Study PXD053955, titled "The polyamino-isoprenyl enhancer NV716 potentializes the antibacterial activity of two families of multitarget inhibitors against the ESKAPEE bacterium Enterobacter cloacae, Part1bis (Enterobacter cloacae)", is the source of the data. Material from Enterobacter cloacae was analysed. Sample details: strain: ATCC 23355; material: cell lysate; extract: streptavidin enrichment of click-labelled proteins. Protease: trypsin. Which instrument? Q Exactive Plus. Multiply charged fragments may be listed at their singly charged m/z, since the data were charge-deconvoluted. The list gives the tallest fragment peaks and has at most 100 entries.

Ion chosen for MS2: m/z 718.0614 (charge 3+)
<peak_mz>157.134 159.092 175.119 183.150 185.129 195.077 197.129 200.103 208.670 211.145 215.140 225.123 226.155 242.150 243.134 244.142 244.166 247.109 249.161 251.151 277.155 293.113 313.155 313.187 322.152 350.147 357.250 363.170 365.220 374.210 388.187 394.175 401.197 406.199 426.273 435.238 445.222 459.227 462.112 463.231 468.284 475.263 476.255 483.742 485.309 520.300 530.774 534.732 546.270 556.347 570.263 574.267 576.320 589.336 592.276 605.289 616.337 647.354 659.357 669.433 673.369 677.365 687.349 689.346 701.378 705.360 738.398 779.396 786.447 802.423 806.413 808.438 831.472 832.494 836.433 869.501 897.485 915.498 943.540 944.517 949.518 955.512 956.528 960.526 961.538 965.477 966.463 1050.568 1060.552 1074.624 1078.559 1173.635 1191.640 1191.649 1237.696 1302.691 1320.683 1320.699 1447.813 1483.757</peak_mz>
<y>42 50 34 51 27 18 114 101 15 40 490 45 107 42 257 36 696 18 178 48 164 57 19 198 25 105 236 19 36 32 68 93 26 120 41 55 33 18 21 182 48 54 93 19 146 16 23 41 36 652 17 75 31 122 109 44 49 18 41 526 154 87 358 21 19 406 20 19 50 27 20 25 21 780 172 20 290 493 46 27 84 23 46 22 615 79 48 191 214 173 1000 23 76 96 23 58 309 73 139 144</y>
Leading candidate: ELPDHLPLYLEYLAQLPK (0.99)
Modifications: none
Theoretical neutral mass: 2151.1616 Da
Share of listed intensity explained: 84%
Neutral mass: 2151.162 Da
Explained peaks: 157.134 -> internal LA-CO, 183.150 -> internal LP-CO, 185.129 -> internal LA, 200.103 -> internal AQ, 211.145 -> internal LP, 215.140 -> a2, 225.123 -> b2-H2O, 226.155 -> y2-H2O, 242.150 -> internal QL, 243.134 -> b2, 244.166 -> y2, 249.161 -> internal LY-CO, 251.151 -> internal HL, 277.155 -> internal LY, 293.113 -> internal EY, 313.187 -> internal LAQ, 350.147 -> internal PDH, 357.250 -> y3, 374.210 -> internal PLY, 388.187 -> internal YLE-H2O, 406.199 -> internal YLE, 426.273 -> internal LAQL, 463.231 -> internal LPDH, 468.284 -> y4-NH3, 476.255 -> internal YLAQ, 485.309 -> y4, 530.774 -> b9-H2O²⁺, 556.347 -> y5, 574.267 -> b5-H2O, 592.276 -> b5, 616.337 -> internal PLYLE, 669.433 -> y6, 673.369 -> internal PDHLPL, 677.365 -> a6, 687.349 -> b6-H2O, 705.360 -> b6, 779.396 -> internal PLYLEY, 832.494 -> y7, 897.485 -> b8-H2O, 915.498 -> b8, 944.517 -> y8-NH3, 961.538 -> y8, 1050.568 -> a9, 1060.552 -> b9-H2O, 1074.624 -> y9, 1078.559 -> b9, 1173.635 -> b10-H2O, 1191.640 -> b10, 1237.696 -> y10, 1302.691 -> b11-H2O, 1320.683 -> b11, 1447.813 -> y12, 1483.757 -> b12